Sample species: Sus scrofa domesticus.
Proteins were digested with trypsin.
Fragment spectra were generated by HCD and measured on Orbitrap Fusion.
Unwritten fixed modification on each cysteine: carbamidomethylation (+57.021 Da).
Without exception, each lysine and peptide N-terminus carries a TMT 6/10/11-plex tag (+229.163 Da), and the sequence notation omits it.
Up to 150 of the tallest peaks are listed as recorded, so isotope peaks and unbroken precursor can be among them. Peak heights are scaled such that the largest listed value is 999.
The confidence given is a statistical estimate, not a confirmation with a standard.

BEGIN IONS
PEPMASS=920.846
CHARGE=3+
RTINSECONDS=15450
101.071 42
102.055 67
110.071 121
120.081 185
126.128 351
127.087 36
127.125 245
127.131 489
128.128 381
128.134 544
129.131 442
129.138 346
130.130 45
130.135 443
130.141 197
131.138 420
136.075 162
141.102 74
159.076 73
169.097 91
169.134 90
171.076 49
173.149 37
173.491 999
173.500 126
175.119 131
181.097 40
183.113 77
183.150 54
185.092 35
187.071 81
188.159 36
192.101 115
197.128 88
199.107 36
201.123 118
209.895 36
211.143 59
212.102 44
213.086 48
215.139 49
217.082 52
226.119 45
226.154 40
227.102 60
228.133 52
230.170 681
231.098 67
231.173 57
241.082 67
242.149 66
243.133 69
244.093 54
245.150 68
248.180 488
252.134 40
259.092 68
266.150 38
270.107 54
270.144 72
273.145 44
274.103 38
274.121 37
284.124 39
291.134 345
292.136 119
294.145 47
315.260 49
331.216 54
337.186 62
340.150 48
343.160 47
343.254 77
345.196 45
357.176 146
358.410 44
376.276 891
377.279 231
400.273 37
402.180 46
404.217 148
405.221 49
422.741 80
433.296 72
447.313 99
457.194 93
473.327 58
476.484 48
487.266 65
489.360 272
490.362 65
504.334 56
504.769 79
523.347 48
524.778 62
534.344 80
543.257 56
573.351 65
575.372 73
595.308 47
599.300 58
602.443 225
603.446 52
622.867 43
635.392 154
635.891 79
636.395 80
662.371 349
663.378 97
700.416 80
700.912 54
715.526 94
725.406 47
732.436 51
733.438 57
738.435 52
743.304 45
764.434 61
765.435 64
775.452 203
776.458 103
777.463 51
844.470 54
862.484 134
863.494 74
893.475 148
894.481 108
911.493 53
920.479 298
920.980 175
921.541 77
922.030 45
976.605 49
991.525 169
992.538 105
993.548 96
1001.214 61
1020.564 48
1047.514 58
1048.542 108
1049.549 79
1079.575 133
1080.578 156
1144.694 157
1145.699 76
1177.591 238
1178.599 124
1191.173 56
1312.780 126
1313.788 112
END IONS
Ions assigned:
376.28 → y1 +K
489.36 → y2 +L
602.44 → y3 +I
715.53 → y4 +L
976.61 → y6 +TC
1144.69 → y8 +PA
1312.78 → y10 +PA
343.25 → b1 +L
400.27 → b2 +G
662.37 → b4 +FD
775.45 → b5 +I
862.48 → b6 +S
991.53 → b7 +E
1048.54 → b8 +G
1177.59 → b9 +E
844.47 → b6-H2O
315.26 → a1
252.13 → internal-TAP-H2O
266.15 → internal-PAP
270.14 → internal-TAP
274.10 → internal-SEG
337.19 → internal-APAP
543.26 → internal-PATCL
102.06 → imm. E
120.08 → imm. F
230.17 → tag ion
126.13 → reporter
127.13 → reporter
127.13 → reporter
128.13 → reporter
128.13 → reporter
129.13 → reporter
129.14 → reporter
130.13 → reporter
130.14 → reporter
130.14 → reporter
131.14 → reporter
231.17 → tag ion isotope
377.28 → y1 isotope
490.36 → y2 isotope
603.45 → y3 isotope
663.38 → b4 isotope
776.46 → b5 isotope
777.46 → b5 2nd isotope
863.49 → b6 isotope
992.54 → b7 isotope
993.55 → b7 2nd isotope
1049.55 → b8 isotope
1145.70 → y8 isotope
1178.60 → b9 isotope
1313.79 → y10 isotope
Top hit: LGFDISEGEVTAPAPATCLILK [0.99]
Modifications: only the fixed ones | Chemical formula: C119[13C]8H208N26[15N]2O37S | Monoisotopic mass: 2759.5185 Da | Neutral mass: 2759.516 Da